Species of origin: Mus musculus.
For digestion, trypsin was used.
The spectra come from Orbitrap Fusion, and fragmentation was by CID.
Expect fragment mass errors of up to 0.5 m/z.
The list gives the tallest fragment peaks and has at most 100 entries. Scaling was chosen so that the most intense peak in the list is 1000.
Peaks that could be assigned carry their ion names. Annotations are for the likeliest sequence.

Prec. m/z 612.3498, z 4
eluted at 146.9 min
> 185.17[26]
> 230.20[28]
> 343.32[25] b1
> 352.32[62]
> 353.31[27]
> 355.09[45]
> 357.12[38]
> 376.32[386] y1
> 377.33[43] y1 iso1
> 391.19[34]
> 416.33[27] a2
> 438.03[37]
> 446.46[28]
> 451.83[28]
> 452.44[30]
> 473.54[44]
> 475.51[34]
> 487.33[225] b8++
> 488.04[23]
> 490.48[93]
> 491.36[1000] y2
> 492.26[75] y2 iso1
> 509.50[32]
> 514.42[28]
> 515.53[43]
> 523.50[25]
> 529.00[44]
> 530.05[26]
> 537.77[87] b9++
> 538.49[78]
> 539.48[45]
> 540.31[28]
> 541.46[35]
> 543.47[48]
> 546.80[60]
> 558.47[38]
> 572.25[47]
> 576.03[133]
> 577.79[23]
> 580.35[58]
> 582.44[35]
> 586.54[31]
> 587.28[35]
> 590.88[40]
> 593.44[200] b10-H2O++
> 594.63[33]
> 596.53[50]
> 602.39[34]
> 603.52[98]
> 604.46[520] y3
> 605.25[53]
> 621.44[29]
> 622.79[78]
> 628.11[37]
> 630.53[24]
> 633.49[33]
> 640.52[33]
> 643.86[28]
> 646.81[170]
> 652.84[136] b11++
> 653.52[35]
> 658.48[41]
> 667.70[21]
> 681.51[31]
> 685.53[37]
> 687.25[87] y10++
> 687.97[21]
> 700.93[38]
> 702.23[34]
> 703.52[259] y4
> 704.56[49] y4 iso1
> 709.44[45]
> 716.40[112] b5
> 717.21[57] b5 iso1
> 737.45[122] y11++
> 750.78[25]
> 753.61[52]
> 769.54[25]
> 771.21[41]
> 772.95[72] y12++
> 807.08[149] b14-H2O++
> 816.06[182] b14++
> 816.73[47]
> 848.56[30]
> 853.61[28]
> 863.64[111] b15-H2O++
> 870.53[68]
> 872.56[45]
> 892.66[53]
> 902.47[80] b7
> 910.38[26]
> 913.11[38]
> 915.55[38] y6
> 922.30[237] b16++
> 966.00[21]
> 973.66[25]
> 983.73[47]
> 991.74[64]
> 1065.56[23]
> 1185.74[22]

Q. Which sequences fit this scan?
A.
1. [TMT6plex]-LTNSAGEATETLNVIVLDK[TMT6plex] (confidence 0.99)

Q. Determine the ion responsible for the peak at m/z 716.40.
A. mz=716.40; ion=b5; description=the first 5 residues (LTNSA), charge 1+